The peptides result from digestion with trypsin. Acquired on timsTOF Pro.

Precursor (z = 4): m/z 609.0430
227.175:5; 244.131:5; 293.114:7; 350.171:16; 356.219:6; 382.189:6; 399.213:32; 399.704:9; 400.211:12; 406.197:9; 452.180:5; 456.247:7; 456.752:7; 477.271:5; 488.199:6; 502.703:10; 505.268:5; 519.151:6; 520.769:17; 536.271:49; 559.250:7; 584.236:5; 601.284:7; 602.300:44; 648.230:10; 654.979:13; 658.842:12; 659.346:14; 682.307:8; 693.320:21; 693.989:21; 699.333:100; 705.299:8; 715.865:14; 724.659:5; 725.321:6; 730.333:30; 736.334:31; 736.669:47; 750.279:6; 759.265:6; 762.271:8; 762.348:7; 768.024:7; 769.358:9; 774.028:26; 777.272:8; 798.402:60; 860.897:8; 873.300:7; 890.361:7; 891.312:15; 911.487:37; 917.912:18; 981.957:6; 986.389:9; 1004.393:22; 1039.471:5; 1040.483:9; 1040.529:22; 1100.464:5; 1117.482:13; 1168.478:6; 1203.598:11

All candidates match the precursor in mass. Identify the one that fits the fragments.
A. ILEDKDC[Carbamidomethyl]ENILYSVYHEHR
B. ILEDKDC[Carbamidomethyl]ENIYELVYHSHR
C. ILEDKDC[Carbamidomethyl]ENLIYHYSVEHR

B.

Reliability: secure
Marked peaks:
| m/z | ion |
|---|---|
| 399.21 | y3 |
| 536.27 | y4 |
| 699.33 | y5 |
| 350.17 | y5(2+) |
| 798.40 | y6 |
| 399.70 | y6(2+) |
| 911.49 | y7 |
| 456.25 | y7(2+) |
| 1040.53 | y8 |
| 520.77 | y8(2+) |
| 1203.60 | y9 |
| 602.30 | y9(2+) |
| 658.84 | y10(2+) |
| 715.87 | y11(2+) |
| 917.91 | y14(2+) |
| 981.96 | y15(2+) |
| 654.98 | y15(3+) |
| 1039.47 | y16(2+) |
| 693.32 | y16(3+) |
| 736.33 | y17(3+) |
| 774.03 | y18(3+) |
| 227.18 | b2 |
| 356.22 | b3 |
| 1117.48 | b9 |
| 559.25 | b9(2+) |
| 382.19 | y3-NH3 |
| 682.31 | y5-NH3 |
| 1100.46 | b9-NH3 |
| 244.13 | int. DK |
| 293.11 | int. YE |
| 406.20 | int. IYE |
| 488.20 | int. EDKD |
| 505.27 | int. YELV |
| 519.15 | int. DC[Carbamidomethyl]EN |
| 456.75 | y7(2+) isotope |
| 659.35 | y10(2+) isotope |
| 736.67 | y17(3+) isotope |